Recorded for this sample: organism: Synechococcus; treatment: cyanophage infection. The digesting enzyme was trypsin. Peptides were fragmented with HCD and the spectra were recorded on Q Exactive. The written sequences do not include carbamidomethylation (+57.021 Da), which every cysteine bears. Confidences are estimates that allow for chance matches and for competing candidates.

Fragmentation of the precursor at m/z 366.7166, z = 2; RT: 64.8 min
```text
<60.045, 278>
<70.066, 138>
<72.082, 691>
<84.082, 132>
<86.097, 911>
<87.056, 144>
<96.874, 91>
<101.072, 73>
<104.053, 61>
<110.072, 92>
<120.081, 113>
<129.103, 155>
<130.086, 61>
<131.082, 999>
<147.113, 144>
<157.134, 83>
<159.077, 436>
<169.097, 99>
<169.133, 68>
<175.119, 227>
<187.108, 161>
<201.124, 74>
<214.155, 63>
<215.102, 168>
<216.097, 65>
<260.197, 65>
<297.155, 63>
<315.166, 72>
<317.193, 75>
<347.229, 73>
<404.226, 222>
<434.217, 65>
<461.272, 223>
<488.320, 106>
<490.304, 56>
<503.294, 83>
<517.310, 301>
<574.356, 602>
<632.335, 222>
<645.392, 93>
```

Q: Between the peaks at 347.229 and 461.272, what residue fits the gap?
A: Spacing 114.043 -> asparagine (N), residue mass 114.043.

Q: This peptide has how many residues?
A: Peptide length = 7 residues.

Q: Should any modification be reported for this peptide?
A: Modifications to report: none.

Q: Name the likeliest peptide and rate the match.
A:
* SALNSLK 0.99

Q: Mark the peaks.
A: a1 at 60.045 | K-NH3 immonium at 84.082 | L/I immonium at 86.097 | N immonium at 87.056 | y1-H2O at 129.103 | y1-NH3 at 130.086 | a2 at 131.082 | y1 at 147.113 | b2 at 159.077 | int. SL at 201.124 | y2 at 260.197 | int. LNS-H2O at 297.155 | int. LNS at 315.166 | y3 at 347.229 | y4 at 461.272 | y5 at 574.356 | y6 at 645.392

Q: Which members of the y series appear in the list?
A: y1, y2, y3, y4, y5 and y6.